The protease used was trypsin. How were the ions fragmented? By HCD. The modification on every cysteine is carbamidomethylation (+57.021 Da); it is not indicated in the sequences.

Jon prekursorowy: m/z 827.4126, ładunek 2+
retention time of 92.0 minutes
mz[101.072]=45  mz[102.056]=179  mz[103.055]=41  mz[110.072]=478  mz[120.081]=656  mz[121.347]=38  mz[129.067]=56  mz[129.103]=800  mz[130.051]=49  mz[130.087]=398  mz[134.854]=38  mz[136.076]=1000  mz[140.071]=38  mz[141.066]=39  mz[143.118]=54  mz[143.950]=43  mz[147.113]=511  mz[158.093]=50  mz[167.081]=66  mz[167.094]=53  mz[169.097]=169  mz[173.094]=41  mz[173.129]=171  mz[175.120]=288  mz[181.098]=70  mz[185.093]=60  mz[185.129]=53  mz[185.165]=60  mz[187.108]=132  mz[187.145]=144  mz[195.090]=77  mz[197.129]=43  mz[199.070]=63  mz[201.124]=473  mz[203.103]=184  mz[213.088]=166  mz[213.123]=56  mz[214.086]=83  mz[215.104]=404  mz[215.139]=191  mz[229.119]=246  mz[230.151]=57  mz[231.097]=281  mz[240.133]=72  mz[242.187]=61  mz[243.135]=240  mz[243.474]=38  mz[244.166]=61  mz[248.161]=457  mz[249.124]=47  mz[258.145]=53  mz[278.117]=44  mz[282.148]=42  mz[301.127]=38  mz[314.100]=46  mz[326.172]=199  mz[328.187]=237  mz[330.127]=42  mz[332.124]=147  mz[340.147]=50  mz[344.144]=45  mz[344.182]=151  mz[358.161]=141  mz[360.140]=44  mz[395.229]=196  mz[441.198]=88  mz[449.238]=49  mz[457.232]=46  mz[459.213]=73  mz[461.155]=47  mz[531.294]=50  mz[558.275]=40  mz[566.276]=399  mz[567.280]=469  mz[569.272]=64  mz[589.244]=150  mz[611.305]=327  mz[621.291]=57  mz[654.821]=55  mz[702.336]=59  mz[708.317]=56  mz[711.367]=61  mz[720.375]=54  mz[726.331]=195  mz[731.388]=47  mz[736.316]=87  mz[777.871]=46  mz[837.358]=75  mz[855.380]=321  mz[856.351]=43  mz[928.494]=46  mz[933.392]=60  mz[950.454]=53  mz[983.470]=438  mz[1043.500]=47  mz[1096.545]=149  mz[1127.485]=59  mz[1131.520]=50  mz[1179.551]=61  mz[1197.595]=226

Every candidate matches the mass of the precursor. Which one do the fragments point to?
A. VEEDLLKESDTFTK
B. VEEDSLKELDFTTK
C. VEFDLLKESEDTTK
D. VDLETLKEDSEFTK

D.

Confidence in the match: 0.99
Peak assignments: immonium E 102.056; immonium F 120.081; y1-H2O 129.103; y1-NH3 130.087; y1 147.113; a2 187.108; b2 215.104; y2-H2O 230.151; y2 248.161; LET-H2O internal 326.172; b3 328.187; LET internal 344.182; DLE internal 358.161; y3 395.229; b4 457.232; DLET internal 459.213; EDSE internal 461.155; b5 558.275; y5 611.305; b11-H2O++ 621.291; y11-H2O++ 654.821; y6-H2O 708.317; y12-H2O++ 711.367; y12++ 720.375; y6 726.331; y13++ 777.871; y7-H2O 837.358; y7 855.380; b8 928.494; y8 983.470; y9 1096.545; y10 1197.595